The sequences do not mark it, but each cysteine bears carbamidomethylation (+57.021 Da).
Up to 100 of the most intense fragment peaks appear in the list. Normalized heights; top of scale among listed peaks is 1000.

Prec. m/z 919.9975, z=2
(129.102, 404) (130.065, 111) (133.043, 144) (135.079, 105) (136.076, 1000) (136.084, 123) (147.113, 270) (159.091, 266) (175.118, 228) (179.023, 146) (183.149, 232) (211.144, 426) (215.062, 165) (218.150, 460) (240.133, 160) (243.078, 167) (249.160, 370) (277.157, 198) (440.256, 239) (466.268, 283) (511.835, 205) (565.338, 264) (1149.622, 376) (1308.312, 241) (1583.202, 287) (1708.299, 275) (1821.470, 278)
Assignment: YIDGLKDVEQLVTFAK, 0.90
PTMs: none; Precursor mass error: -1.2 ppm; Matched intensity: 49%; Bonds covered: 6 of 15; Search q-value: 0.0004; From protein: 14-3-3 domain-containing protein (RRG08_023379, A0AAE1BD22); Protein positions: 18-33
Ions assigned:
Y immonium	136.076
y2	218.150
y1-H2O	129.102
y10	1149.622
a2	249.160
y4	466.268
y1	147.113
y5	565.338
b2	277.157

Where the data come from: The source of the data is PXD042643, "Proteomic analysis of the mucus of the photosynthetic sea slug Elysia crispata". Taxonomy: Elysia crispata. Conditions of this sample: material: mucus; time: adult. The proteins were cleaved with trypsin. The mass spectrometer used was Q Exactive, with HCD as the fragmentation method.